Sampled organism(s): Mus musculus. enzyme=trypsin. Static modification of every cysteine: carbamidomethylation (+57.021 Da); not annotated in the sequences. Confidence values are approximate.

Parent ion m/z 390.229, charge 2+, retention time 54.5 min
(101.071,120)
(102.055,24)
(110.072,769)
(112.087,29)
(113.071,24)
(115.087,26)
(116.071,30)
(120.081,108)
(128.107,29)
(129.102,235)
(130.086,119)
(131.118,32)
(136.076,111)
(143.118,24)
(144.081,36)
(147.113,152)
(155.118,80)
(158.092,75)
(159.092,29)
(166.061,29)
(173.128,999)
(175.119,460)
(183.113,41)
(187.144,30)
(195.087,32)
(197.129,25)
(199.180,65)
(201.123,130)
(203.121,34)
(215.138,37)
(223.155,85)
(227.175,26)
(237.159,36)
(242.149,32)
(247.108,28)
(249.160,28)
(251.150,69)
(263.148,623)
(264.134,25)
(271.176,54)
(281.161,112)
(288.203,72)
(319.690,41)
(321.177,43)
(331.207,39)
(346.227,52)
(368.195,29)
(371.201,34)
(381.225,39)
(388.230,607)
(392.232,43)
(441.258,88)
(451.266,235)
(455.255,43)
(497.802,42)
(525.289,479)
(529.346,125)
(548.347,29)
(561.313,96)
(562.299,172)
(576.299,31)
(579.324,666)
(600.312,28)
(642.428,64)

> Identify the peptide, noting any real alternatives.
(+27.99)-LIHGGVR (prob. 0.85)

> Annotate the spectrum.
110.072  immonium H
112.087  immonium R-NH3
158.092  y1-NH3
175.119  y1
195.087  int. HG
223.155  int. IH-CO
227.175  a2
237.159  b2-H2O
251.150  int. IH
263.148  y5(2+)
319.690  y6(2+)
331.207  y3
371.201  y4-NH3
381.225  prec-H2O(2+)
388.230  y4
392.232  b3
525.289  y5

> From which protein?
Glycerol-3-phosphate dehydrogenase, mitochondrial (Gpd2, Q64521), residues 114 to 120.

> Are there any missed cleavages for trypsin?
Zero missed sites.

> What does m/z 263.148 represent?
m/z 263.148 corresponds to y5(2+), i.e. the last 5 residues (HGGVR), charge 2+.